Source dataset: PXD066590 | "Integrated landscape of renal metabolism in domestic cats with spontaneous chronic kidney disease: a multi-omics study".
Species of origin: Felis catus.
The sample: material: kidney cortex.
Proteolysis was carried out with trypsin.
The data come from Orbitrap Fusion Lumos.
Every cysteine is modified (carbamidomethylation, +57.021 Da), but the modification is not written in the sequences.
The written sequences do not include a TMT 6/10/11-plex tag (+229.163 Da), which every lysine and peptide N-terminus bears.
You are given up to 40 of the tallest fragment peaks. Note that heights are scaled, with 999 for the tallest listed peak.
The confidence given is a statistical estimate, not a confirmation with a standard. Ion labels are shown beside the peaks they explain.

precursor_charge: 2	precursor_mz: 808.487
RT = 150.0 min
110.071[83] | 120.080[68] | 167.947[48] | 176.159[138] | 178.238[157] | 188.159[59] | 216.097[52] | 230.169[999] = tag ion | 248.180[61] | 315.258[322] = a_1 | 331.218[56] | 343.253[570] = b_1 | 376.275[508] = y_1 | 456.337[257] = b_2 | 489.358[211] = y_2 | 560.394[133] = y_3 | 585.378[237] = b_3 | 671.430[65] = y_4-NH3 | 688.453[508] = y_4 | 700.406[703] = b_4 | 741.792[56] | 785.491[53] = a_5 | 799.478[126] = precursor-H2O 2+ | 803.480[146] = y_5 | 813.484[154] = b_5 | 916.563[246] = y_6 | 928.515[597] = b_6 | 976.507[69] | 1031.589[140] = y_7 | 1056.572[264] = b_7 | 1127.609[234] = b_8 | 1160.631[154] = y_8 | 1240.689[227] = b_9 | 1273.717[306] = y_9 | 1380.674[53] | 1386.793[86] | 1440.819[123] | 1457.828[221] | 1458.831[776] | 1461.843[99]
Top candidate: ILEDLDQALK (prob. 0.99)
Chemical formula: C67[13C]8H128N14[15N]2O22
Monoisotopic mass: 1614.9598 Da
Intensity explained: 76%
Taxon: Felis catus
Residues whose order the peaks leave open: none